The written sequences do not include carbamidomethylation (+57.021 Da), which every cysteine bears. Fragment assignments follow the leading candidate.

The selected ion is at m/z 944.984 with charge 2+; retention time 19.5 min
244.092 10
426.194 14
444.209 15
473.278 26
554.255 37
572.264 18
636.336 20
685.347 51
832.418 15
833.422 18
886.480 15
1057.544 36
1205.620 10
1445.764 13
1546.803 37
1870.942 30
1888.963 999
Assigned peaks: b3 244.092, b5-18 426.194, b5 444.209, y4 473.278, b6-18 554.255, b6 572.264, y5 636.336, b7 685.347, b8 832.418, y7 886.480, y9 1057.544, y12 1445.764, y13 1546.803, precursor 1888.963
Rank 1: DGAVTQIFGNHLYIQGR [0.99]
PTMs: none
Monoisotopic mass: 1887.9591 Da
Explained intensity: 96%
Bond coverage: 9 of 16
Protein match: Non-specific serine/threonine protein kinase (Amuc_1769, B2UMN1)
Residues: 32-48
Neutral mass: 1887.953 Da
Order not shown by the fragments: D1-A3, G9-N10, H11-L12, I14-R17

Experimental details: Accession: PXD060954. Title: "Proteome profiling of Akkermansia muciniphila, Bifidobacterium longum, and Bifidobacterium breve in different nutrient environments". The sample analysed here came from Akkermansia muciniphila ATCC BAA-835. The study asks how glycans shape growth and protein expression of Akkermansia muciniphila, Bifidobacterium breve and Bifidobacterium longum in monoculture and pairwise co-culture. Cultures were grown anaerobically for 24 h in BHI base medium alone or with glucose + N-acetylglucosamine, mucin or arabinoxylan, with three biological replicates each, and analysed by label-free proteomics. Sample details: strain: ATCC BAA-835; treatment: monoculture; medium: BHI base medium; material: cell pellet; time: 24 h. Digestion was done with trypsin. Instrument = timsTOF Pro.